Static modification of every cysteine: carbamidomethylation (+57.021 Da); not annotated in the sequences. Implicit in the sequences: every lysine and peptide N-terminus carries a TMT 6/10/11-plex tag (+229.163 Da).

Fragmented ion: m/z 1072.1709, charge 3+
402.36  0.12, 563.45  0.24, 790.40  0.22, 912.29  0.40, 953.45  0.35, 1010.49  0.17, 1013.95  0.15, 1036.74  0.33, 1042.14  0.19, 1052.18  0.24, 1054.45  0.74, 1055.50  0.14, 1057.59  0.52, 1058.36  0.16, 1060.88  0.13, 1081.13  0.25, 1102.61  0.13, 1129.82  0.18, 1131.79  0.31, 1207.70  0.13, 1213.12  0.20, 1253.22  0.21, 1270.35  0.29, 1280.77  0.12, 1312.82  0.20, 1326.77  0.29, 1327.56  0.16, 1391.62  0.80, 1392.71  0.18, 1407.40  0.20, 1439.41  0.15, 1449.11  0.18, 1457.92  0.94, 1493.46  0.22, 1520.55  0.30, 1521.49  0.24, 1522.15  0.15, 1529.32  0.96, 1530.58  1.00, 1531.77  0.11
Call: ATCNNYTPQFQLRPSYSSCFPQYR
Reliability: 99%
Mods: only the fixed ones
Chemical formula: C139[13C]4H209N38[15N]O42S2
Theoretical neutral mass: 3213.4963 Da
Mass error: -1.7 ppm
From protein: Keratinocyte proline-rich protein (KPRP, Q5T749)
Position in protein: 199-222
Organism: Homo sapiens
Stretches of unproven order: C3-N4, P8-R13, P14-S15, Y16-S17, S18-C19, P21-Q22
Identified fragments: y23^2 = 1457.92; y11 = 1391.62; b7 = 1054.45; b13^2 = 912.29; b6 = 953.45; y18^2 = 1131.79; b23^2 = 1520.55; y20^2 = 1270.35; b20^2 = 1326.77; y17^2 = 1081.13; y4 = 563.45; b5 = 790.40; b19^2 = 1253.22; y19^2 = 1213.12; y22^2 = 1407.40; y11 13C = 1392.71; y23-NH3^2 or y23-H2O^2 = 1449.11; b17^2 = 1129.82; b22^2 = 1439.41; b7 13C = 1055.50; y9 = 1207.70; b2 = 402.36

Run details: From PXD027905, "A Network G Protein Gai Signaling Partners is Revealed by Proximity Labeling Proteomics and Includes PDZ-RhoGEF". Species of origin: Homo sapiens. Proteins were subjected to digestion with trypsin. Spectra were recorded on Orbitrap Fusion using CID fragmentation. Low-resolution MS/MS; allow 0.5 m/z on fragment masses.